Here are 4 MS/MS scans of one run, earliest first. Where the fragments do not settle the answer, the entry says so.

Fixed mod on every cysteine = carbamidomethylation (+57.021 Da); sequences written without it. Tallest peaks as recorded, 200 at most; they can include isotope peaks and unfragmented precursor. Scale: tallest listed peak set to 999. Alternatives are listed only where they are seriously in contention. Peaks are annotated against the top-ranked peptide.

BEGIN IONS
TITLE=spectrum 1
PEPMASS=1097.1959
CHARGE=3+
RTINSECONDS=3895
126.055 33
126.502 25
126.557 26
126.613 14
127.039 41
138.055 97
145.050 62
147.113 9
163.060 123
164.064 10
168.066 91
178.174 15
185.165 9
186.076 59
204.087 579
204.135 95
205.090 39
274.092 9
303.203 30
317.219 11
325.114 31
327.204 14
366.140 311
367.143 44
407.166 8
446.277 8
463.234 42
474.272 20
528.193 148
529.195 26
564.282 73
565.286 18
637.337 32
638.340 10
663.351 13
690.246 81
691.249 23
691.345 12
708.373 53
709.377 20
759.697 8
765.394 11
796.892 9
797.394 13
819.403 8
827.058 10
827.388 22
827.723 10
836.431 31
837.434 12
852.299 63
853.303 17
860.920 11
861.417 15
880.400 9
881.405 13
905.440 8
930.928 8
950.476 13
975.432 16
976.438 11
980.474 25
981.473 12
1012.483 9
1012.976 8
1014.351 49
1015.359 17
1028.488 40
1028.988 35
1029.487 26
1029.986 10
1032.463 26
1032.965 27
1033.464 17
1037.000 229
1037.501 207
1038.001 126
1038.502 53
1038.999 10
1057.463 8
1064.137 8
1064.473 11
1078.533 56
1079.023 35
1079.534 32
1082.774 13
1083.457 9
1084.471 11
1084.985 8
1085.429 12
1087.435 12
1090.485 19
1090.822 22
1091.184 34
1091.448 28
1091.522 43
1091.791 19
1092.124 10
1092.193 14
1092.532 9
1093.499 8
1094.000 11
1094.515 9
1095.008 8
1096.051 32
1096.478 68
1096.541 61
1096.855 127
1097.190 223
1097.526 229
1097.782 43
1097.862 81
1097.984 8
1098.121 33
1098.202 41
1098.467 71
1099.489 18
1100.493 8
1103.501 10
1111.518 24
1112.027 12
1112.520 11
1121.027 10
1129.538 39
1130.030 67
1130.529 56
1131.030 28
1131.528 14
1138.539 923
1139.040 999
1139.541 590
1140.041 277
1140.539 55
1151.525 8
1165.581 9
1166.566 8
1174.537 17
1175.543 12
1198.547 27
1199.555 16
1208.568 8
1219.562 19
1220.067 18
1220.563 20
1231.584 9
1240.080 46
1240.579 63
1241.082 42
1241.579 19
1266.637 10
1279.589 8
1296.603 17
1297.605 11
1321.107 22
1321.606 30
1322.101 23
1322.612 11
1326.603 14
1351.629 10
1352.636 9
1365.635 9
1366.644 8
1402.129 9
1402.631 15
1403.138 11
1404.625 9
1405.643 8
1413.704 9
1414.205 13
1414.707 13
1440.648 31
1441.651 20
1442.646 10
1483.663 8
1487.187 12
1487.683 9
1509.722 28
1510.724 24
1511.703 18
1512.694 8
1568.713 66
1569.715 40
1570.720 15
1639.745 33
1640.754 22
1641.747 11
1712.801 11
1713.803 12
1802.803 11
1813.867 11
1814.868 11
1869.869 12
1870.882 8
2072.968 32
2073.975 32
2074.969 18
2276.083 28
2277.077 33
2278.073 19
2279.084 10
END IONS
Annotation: no ion series assigned
Matches: none found

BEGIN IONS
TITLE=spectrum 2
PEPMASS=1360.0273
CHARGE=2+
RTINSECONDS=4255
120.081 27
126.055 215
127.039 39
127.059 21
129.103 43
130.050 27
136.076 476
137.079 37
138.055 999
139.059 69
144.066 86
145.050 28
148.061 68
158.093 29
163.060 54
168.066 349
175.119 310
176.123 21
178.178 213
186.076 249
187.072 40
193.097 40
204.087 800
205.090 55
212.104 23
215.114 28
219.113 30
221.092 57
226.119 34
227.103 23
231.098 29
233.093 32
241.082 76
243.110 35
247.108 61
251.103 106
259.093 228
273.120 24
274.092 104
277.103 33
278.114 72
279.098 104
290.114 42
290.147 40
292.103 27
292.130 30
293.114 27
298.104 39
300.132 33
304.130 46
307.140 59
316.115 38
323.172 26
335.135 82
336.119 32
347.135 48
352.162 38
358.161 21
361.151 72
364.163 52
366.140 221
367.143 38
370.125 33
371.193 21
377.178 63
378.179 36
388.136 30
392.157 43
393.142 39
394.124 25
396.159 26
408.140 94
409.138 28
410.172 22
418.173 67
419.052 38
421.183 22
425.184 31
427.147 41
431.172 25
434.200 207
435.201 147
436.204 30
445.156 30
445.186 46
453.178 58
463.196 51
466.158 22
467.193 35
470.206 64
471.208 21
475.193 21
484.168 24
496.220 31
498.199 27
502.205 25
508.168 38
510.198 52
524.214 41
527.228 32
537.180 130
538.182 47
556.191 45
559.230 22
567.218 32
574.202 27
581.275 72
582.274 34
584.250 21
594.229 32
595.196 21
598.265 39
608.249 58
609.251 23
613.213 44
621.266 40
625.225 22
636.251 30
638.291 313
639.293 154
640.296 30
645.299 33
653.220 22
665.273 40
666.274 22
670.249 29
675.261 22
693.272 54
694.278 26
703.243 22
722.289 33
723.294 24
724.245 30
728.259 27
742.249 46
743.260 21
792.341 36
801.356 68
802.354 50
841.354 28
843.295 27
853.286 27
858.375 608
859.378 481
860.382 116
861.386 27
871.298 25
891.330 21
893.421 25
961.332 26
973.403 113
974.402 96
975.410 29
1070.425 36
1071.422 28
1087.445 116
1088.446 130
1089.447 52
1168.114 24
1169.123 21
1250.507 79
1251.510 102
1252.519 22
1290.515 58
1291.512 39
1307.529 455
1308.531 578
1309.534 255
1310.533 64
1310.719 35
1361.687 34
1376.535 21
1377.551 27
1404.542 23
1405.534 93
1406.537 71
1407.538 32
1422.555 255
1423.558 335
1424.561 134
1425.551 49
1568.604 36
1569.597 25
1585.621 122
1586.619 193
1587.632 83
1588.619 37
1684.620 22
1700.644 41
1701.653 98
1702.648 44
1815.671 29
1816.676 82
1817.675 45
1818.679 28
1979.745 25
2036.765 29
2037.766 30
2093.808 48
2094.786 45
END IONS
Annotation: 175.119 -> y1 +R, 290.147 -> y2 +D, 377.178 -> y3 +S, 434.200 -> y4 +G, 638.291 -> y6 +GF, 801.356 -> y7 +Y, 858.375 -> y8 +G, 973.403 -> y9 +D, 1087.445 -> y10 +N, 1250.507 -> y11 +Y, 1307.529 -> y12 +G, 1422.555 -> y13 +N(+0.98), 1585.621 -> y14 +Y, 1700.644 -> y15 +D, 1815.671 -> y16 +D, 292.130 -> b3 +GAY, 463.196 -> b6 +GGG, 158.093 -> y1-NH3, 273.120 -> y2-NH3, 621.266 -> y6-NH3, 841.354 -> y8-NH3, 1070.425 -> y10-NH3, 1290.515 -> y12-NH3, 1404.542 -> y13-H2O, 1405.534 -> y13-NH3, 1568.604 -> y14-NH3, 445.186 -> b6-H2O, 608.249 -> b7-H2O, 665.273 -> b8-H2O, 722.289 -> b9-H2O, 435.201 -> a6, 278.114 -> YGG internal, 335.135 -> GYN internal, 336.119 -> GYD internal, 393.142 -> YND internal, 394.124 -> YDD internal, 425.184 -> GYGF internal, 120.081 -> imm(F), 136.076 -> imm(Y), 137.079 -> imm(Y)+i, 176.123 -> y1+i, 378.179 -> y3+i, 436.204 -> a6+i, 609.251 -> b7-H2O+i, 639.293 -> y6+i, 640.296 -> y6+2i, 666.274 -> b8-H2O+i, 723.294 -> b9-H2O+i, 802.354 -> y7+i, 859.378 -> y8+i, 860.382 -> y8+2i, 861.386 -> y8+3i, 974.402 -> y9+i, 975.410 -> y9+2i, 1071.422 -> y10-NH3+i, 1088.446 -> y10+i, 1089.447 -> y10+2i, 1251.510 -> y11+i, 1252.519 -> y11+2i, 1291.512 -> y12-NH3+i, 1308.531 -> y12+i, 1309.534 -> y12+2i, 1310.533 -> y12+3i, 1406.537 -> y13-NH3+i, 1407.538 -> y13-NH3+2i, 1423.558 -> y13+i, 1424.561 -> y13+2i, 1569.597 -> y14-NH3+i, 1586.619 -> y14+i, 1587.632 -> y14+2i, 1701.653 -> y15+i, 1702.648 -> y15+2i, 1816.676 -> y16+i, 1817.675 -> y16+2i, 1818.679 -> y16+3i
Matches:
#1 GAYGGGYGGYDDYN(+0.98)GYNDGYGFGSDR isolated at M+1 0.85
#2 other 0.15
Residues whose order the peaks leave open: G1-Y3, Y7-Y10, G21-F22

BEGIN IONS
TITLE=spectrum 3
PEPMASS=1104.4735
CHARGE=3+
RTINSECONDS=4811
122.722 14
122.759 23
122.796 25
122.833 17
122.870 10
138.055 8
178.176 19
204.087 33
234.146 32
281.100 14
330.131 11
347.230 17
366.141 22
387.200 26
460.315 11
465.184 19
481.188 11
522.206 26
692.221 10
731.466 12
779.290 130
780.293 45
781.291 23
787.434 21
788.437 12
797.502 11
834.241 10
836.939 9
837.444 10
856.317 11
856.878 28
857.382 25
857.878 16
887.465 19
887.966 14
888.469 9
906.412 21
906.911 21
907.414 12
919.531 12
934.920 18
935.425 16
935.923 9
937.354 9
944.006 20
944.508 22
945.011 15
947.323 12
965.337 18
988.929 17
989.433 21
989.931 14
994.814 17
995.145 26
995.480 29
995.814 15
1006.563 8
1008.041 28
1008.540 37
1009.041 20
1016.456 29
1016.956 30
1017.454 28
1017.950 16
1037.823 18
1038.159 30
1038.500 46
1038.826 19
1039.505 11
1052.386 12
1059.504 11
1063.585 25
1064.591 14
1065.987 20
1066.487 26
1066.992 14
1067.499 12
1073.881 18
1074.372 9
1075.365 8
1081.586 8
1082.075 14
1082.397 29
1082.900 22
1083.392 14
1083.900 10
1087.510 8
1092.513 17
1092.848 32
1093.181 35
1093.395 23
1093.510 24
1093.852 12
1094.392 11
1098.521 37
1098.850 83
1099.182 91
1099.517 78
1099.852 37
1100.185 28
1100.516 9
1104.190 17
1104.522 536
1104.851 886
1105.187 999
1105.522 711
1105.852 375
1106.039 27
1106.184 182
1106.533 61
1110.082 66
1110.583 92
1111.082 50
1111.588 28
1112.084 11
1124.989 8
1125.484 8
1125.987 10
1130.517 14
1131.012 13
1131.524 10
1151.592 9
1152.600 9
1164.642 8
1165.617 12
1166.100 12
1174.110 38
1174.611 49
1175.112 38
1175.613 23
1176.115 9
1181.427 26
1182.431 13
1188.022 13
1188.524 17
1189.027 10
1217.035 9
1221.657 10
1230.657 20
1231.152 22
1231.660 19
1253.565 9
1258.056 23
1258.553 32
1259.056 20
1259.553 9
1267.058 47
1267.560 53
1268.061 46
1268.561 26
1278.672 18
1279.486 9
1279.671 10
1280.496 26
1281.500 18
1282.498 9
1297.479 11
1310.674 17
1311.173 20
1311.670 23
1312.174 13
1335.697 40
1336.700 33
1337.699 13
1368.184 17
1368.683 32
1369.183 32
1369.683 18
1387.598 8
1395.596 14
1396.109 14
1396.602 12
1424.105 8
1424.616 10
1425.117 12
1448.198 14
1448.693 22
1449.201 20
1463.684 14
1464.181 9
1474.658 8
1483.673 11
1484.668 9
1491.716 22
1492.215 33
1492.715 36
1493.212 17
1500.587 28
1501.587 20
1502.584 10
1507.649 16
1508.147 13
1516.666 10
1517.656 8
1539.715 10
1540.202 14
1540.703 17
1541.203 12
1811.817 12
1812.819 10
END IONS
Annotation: 281.100 -> y2 +MM, 465.184 -> y4 +PS, 522.206 -> y5 +G, 779.290 -> y7 +PC, 937.354 -> y9 +GT, 1052.386 -> y10 +D, 1181.427 -> y11 +E, 1280.496 -> y12 +V, 1500.587 -> y14 +GY, 1151.592 -> b11, 856.878 -> b16^2, 1811.817 -> b17 +V, 906.412 -> b17^2, 934.920 -> b18^2 +G, 1016.456 -> b19^2 +Y, 1065.987 -> b20^2 +V, 1130.517 -> b21^2 +E, 1188.022 -> b22^2 +D, 1267.058 -> b24^2 +GT, 1395.596 -> b26^2 +PC, 1424.105 -> b27^2 +G, 1258.056 -> b24-H2O^2, 780.293 -> y7+i, 781.291 -> y7+2i, 857.382 -> b16^2+i, 857.878 -> b16^2+2i, 906.911 -> b17^2+i, 907.414 -> b17^2+2i, 935.425 -> b18^2+i, 935.923 -> b18^2+2i, 1016.956 -> b19^2+i, 1017.454 -> b19^2+2i, 1017.950 -> b19^2+3i, 1066.487 -> b20^2+i, 1066.992 -> b20^2+2i, 1067.499 -> b20^2+3i, 1131.012 -> b21^2+i, 1152.600 -> b11+i, 1182.431 -> y11+i, 1188.524 -> b22^2+i, 1189.027 -> b22^2+2i, 1258.553 -> b24-H2O^2+i, 1259.056 -> b24-H2O^2+2i, 1259.553 -> b24-H2O^2+3i, 1267.560 -> b24^2+i, 1268.061 -> b24^2+2i, 1268.561 -> b24^2+3i, 1281.500 -> y12+i, 1282.498 -> y12+2i, 1396.109 -> b26^2+i, 1396.602 -> b26^2+2i, 1424.616 -> b27^2+i, 1425.117 -> b27^2+2i, 1501.587 -> y14+i, 1502.584 -> y14+2i, 1812.819 -> b17+i
Matches:
#1 VIDCSGAHVVLDDDTDVGYVEDGTPCGPSMM 0.90
Residues whose order the peaks leave open: V1-L11, D12-D16, G23-T24, P25-C26, P28-S29

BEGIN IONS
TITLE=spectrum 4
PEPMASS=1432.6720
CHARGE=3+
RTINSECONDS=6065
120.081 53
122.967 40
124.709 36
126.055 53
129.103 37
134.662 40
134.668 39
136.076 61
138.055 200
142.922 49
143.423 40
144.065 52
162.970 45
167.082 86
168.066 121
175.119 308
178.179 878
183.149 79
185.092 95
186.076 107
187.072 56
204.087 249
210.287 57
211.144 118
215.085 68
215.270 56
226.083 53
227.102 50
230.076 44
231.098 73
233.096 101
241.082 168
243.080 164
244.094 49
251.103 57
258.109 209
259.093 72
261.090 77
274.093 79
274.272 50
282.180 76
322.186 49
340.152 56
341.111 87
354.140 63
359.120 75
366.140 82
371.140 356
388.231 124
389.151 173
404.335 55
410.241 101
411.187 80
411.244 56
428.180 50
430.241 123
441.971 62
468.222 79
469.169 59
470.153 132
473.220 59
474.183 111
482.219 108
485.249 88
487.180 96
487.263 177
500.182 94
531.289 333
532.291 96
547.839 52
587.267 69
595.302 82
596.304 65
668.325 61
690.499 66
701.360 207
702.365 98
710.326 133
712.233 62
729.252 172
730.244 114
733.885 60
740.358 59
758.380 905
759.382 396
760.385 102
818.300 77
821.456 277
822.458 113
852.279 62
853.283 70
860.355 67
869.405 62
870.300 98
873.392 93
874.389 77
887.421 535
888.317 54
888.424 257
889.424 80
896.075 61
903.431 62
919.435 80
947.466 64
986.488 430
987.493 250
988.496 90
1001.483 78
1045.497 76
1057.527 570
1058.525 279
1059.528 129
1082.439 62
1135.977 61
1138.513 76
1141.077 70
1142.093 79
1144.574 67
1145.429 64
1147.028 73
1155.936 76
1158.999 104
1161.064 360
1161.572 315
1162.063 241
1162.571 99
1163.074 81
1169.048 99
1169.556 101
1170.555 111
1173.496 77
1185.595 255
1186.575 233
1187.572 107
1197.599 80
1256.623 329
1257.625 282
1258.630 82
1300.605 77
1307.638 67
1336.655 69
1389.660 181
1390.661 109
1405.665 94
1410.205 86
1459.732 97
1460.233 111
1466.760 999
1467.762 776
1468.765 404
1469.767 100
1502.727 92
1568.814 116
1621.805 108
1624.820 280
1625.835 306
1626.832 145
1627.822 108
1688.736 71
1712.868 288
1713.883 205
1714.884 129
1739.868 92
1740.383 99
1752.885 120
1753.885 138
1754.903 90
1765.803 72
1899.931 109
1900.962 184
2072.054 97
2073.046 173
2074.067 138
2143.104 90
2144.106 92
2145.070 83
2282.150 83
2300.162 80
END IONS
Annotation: 175.119 -> y1 +R, 388.231 -> y3 +NV, 701.360 -> y6 +PSE, 758.380 -> y7 +G, 887.421 -> y8 +E, 986.488 -> y9 +V, 1057.527 -> y10 +A, 1185.595 -> y11 +Q, 1256.623 -> y12 +A, 1466.760 -> y14 +PL, 733.885 -> y14^2, 1624.820 -> y16 +GT, 1900.962 -> y18 +FQ(+0.98), 2073.046 -> y20 +TA, 1141.077 -> y22^2 +HA, 1197.599 -> y23^2 +L, 1336.655 -> y25^2 +DY, 1410.205 -> y26^2 +F, 1459.732 -> y27^2 +V, 261.090 -> b2 +EM, 389.151 -> b3 +Q, 818.300 -> b7, 740.358 -> y7-H2O, 869.405 -> y8-H2O, 1621.805 -> y30-NH3^2, 243.080 -> b2-H2O, 371.140 -> b3-H2O, 500.182 -> b4-H2O, 729.252 -> b6-H2O, 730.244 -> b6-NH3, 888.317 -> b8-NH3, 233.096 -> a2, 167.082 -> PS-H2O internal, 183.149 -> PL-CO internal, 185.092 -> PS internal, 187.072 -> DA internal, 211.144 -> PL internal, 226.083 -> EN-H2O internal, 230.076 -> ND internal, 244.094 -> EN internal, 258.109 -> QE internal, 282.180 -> PLA internal, 322.186 -> LHA internal, 341.111 -> END-H2O internal, 359.120 -> END internal, 410.241 -> PLAQ internal, 428.180 -> PSEN internal, 473.220 -> MQNV internal, 485.249 -> YLHA internal, 487.180 -> QEND internal, 120.081 -> imm(F), 136.076 -> imm(Y), 411.244 -> PLAQ internal+i, 702.365 -> y6+i, 759.382 -> y7+i, 760.385 -> y7+2i, 888.424 -> y8+i, 889.424 -> y8+2i, 987.493 -> y9+i, 988.496 -> y9+2i, 1058.525 -> y10+i, 1059.528 -> y10+2i, 1257.625 -> y12+i, 1258.630 -> y12+2i, 1460.233 -> y27^2+i, 1467.762 -> y14+i, 1468.765 -> y14+2i, 1469.767 -> y14+3i, 1625.835 -> y16+i, 1626.832 -> y16+2i, 1627.822 -> y16+3i, 2074.067 -> y20+i
Matches:
#1 EMQENDASMQNVVFDYLHATAFQ(+0.98)GTPLAQAVEGPSENVR isolated at M+1 0.85
#2 other 0.15
Residues whose order the peaks leave open: E1-M2, E4-A7, S8-V12, D15-Y16, H18-A19, T20-A21, F22-Q23, G24-T25, P26-L27, P34-E36, N37-V38

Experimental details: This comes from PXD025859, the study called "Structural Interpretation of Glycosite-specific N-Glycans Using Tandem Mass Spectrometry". Conditions of this sample: organism: Mus musculus; material: brain; treatment: hexosaminidase. Proteolytic enzyme: trypsin. Fragment spectra were generated by HCD and measured on Orbitrap Fusion Lumos.